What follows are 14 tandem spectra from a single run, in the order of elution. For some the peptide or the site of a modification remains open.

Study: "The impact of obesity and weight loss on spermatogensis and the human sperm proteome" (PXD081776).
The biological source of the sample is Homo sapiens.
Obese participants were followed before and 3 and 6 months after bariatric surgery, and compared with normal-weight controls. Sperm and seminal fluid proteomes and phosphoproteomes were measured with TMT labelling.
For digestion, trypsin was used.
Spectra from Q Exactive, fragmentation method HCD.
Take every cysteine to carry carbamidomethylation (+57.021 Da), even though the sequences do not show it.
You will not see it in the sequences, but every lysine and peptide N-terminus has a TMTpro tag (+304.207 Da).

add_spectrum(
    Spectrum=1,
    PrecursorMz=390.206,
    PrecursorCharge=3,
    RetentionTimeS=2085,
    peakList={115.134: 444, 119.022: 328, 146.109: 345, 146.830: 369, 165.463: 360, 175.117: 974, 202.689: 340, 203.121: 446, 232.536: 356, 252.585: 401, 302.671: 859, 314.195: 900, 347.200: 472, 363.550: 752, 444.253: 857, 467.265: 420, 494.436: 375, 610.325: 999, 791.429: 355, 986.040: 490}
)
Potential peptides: no confident match

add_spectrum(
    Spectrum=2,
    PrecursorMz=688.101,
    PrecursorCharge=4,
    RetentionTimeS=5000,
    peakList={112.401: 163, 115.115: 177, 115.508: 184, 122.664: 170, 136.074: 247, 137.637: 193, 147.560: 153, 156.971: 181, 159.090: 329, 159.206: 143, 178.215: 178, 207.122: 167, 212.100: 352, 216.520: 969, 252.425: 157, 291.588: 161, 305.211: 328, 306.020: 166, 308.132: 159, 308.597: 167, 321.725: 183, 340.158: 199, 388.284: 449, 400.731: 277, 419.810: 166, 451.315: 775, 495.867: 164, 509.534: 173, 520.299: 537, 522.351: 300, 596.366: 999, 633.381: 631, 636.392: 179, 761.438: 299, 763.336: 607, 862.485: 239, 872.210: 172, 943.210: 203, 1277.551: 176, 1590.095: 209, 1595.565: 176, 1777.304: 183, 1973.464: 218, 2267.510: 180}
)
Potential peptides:
#1 SQIQTPNPNQDQWSGQNAK: 90%
Mods: only the fixed ones; Formula: C105[13C]14H187N31[15N]4O39; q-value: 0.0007; From protein: Semenogelin-2 (SEMG2, Q02383)
Identified fragments:
159.090,W immonium
305.211,tag ion
340.158,internal PNQ
451.315,y1
520.299,b2
522.351,y2
633.381,b3
636.392,y3
761.438,b4
862.485,b5

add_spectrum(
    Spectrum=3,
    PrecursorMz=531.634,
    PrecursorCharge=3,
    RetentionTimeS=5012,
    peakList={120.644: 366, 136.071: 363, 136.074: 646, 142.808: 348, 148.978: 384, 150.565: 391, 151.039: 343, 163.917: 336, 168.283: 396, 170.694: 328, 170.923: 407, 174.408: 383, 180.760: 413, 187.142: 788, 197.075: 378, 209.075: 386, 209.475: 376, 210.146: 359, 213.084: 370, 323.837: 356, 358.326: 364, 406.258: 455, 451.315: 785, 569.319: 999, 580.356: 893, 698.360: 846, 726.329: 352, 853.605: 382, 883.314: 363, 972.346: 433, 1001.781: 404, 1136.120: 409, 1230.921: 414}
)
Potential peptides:
#1 TYETTLEK: 85%
Mods: only the fixed ones; Formula: C59[13C]14H119N11[15N]4O23; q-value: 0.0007; From protein: Albumin (ALB, P02768)
Identified fragments:
136.074,Y immonium
406.258,b1
451.315,y1
569.319,b2
580.356,y2
698.360,b3

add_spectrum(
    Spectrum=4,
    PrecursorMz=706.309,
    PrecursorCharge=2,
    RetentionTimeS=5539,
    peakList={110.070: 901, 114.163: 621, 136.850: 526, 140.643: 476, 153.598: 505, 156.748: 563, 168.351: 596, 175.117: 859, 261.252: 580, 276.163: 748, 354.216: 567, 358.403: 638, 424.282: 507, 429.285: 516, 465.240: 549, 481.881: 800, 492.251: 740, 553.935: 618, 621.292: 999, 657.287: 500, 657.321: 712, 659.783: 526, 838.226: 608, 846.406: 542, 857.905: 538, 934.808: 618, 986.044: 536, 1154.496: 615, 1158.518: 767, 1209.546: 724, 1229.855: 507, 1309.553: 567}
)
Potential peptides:
#1 CIDEFS[Phospho]TR: 75%
#2 CIDEFST[Phospho]R: 10%
Localization is not certain.
From protein: Outer dense fiber protein 1 (ODF1, Q14990)
Identified fragments for the first candidate:
175.117,y1
276.163,y2
465.240,b1
492.251,y4-H3PO4
621.292,y5-H3PO4
657.321,precursor-H3PO4(2+)

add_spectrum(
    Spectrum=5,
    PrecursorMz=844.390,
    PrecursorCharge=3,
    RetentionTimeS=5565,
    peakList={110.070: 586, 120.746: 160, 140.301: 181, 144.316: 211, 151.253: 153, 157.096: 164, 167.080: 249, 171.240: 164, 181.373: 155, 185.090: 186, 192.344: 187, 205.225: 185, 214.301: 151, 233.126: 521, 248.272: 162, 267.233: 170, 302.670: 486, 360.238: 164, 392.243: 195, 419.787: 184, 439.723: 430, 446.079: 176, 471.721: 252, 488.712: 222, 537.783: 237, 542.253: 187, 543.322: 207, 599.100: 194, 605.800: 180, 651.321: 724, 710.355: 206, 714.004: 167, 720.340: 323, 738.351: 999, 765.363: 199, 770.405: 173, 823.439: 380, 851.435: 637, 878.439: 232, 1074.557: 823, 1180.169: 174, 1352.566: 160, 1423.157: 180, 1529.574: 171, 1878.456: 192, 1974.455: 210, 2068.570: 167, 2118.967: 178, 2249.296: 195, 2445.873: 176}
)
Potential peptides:
#1 SSGDSLPSPYPVHS[Phospho]ETM[Oxidation]IAR: 20%
#2 SSGDSLPSPYPVHSET[Phospho]M[Oxidation]IAR: 5%
Localization is not certain.
Identified fragments for the first candidate:
110.070,H immonium
392.243,b1
471.721,y8-H3PO4(2+)
543.322,y5-CH4SO
651.321,b4
720.340,b5-H2O
738.351,b5
851.435,b6

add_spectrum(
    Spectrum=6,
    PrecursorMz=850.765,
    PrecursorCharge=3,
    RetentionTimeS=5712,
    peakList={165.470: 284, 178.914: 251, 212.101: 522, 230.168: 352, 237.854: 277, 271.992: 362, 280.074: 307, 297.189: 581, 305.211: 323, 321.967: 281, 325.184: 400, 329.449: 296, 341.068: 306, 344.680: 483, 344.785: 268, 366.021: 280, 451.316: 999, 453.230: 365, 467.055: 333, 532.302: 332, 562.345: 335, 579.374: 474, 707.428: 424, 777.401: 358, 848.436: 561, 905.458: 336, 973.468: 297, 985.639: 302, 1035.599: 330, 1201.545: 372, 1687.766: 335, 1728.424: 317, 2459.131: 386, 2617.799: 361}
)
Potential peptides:
#1 RM[Oxidation]VATWM[Oxidation]LEVCEEQK: 45%
Identified fragments:
451.316,y1
562.345,y2-NH3
579.374,y2
707.428,b3
777.401,b10(2+)
848.436,b11-H2O(2+)

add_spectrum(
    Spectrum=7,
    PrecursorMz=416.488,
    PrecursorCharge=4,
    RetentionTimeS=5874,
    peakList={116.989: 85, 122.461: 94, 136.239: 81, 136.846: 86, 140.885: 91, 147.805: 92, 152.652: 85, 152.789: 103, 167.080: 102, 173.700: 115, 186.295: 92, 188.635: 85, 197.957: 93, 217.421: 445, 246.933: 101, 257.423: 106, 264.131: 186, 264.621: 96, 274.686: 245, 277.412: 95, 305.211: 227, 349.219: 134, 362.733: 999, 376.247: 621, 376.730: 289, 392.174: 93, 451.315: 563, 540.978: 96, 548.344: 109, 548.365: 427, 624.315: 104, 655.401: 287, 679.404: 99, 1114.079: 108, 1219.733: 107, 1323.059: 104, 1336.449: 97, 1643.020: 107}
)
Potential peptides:
#1 APLS[Phospho]PPPAPK: 55%
Identified fragments:
274.686,y2(2+)
376.247,b1
451.315,y1
548.365,y2
655.401,b4-H3PO4

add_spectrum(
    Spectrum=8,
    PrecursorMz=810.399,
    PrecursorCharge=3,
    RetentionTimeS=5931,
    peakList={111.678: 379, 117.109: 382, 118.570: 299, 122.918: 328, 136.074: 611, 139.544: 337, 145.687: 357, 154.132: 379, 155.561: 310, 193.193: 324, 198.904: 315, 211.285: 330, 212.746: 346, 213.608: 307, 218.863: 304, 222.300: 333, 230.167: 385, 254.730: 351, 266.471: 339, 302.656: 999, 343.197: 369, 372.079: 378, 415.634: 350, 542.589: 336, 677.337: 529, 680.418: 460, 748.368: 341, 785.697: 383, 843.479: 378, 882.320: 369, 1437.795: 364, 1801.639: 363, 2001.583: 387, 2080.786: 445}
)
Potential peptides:
#1 GEADAM[Oxidation]SLDGGYVYTAGK: 60%
Identified fragments:
136.074,Y immonium
677.337,b4
680.418,y4
748.368,b5
843.479,y5

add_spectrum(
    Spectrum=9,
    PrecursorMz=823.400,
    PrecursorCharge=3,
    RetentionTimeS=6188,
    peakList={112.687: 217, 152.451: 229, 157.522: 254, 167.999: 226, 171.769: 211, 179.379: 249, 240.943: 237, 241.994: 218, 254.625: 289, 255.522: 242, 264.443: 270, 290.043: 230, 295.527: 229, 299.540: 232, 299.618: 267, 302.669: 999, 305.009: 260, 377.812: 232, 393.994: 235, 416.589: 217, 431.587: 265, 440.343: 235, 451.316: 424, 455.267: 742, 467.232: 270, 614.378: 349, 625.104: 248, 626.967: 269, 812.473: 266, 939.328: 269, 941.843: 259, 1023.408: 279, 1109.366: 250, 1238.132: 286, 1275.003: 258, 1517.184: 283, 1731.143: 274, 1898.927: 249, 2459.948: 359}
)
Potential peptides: none found

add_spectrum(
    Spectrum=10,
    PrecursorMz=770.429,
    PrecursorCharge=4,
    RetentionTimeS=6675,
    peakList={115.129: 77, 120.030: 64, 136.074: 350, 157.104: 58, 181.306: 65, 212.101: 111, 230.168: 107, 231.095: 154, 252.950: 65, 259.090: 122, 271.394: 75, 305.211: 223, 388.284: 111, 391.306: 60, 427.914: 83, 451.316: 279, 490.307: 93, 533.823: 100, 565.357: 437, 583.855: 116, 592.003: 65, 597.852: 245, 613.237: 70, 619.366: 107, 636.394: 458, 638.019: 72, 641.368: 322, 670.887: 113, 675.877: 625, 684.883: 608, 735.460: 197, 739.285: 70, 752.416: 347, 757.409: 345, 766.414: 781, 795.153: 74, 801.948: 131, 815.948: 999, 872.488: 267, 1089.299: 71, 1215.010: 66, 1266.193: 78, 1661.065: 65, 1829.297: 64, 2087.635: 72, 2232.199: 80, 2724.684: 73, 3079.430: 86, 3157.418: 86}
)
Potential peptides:
#1 KQGGSQSSYVLQTEELVANK: 99%
Mods: only the fixed ones; Formula: C116[13C]21H227N29[15N]6O43; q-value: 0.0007; From protein: Semenogelin-1 (SEMG1, P04279)
Identified fragments:
136.074,Y immonium
231.095,internal TE
259.090,internal EE
305.211,tag ion
451.316,y1
490.307,b4(2+)
533.823,b5(2+)
565.357,y2
597.852,b6(2+)
619.366,y3-NH3
636.394,y3
641.368,b7(2+)
675.877,b8-H2O(2+)
684.883,b8(2+)
735.460,y4
757.409,b9-H2O(2+)
766.414,b9(2+)
815.948,b10(2+)
872.488,b11(2+)

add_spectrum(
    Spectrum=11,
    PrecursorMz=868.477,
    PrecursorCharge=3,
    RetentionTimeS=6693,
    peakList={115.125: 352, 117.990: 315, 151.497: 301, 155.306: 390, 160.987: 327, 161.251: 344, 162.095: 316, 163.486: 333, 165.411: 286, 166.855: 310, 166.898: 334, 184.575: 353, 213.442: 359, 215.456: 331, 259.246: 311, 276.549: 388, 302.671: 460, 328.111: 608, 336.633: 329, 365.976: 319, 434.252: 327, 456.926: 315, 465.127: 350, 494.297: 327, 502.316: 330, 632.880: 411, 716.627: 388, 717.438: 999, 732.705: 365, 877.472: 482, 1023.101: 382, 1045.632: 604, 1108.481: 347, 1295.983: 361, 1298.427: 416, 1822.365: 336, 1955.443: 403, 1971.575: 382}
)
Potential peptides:
#1 ELGICPDDAAVIPIKNNR: 60%
Identified fragments:
434.252,b1
717.438,b4
877.472,b5
1045.632,y6

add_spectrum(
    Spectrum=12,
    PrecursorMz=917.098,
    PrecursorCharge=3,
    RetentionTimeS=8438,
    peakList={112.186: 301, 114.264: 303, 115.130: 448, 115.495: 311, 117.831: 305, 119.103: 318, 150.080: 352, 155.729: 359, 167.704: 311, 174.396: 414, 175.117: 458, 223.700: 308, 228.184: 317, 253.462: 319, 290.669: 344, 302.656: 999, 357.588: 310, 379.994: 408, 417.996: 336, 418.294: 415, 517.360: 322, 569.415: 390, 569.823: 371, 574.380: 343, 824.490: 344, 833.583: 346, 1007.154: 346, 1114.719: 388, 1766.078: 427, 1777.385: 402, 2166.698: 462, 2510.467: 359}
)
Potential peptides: no reliable match

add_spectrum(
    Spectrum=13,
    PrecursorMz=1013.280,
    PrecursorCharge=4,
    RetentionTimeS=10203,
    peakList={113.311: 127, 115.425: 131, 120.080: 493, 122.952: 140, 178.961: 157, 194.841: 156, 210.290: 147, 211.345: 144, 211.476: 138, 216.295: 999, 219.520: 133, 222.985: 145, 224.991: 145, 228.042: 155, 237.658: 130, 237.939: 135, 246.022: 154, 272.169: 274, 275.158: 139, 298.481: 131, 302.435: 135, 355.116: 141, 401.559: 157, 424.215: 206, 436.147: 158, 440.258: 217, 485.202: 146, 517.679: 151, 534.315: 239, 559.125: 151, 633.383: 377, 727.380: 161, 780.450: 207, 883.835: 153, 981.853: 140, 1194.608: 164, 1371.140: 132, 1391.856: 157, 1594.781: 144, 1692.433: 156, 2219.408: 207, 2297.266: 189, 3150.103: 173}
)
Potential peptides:
#1 ATGVFTTLQPGSSIPPYNTEVTETTIVITWTPAPR: 60%
Identified fragments:
120.080,F immonium
272.169,y2
440.258,y4
534.315,b3
633.383,b4
727.380,y6
780.450,b5

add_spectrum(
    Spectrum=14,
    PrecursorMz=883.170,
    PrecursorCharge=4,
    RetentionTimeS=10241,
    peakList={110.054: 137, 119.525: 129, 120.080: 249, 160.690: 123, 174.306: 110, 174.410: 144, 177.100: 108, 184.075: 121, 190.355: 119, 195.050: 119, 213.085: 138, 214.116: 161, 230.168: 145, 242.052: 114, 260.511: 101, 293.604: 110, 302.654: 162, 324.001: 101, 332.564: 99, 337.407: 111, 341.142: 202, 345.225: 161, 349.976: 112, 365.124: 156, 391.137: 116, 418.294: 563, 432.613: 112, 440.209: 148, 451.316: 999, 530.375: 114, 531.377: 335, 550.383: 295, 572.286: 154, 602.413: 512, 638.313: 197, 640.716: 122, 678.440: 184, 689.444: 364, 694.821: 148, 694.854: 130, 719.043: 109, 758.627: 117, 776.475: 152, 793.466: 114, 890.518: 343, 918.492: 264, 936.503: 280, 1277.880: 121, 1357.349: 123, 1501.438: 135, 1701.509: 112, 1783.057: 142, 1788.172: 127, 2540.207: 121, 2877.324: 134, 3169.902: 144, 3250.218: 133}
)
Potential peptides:
#1 ILASSCCS[Phospho]SNILGSVNVCGFEPDQVK: 35%
#2 ILASSCCSS[Phospho]NILGSVNVCGFEPDQVK: 35%
#3 ILASSCCSSNILGS[Phospho]VNVCGFEPDQVK: 20%
Localization is not certain.
From protein: Outer dense fiber protein 1 (ODF1, Q14990)
Identified fragments for the first candidate:
120.080,F immonium
213.085,internal PD
214.116,internal VN
341.142,internal PDQ
365.124,internal CGF
418.294,b1
440.209,internal PDQV
451.316,y1
531.377,b2
550.383,y2
602.413,b3
678.440,y3
689.444,b4
776.475,b5
793.466,y4
890.518,y5
918.492,b6-H2O
936.503,b6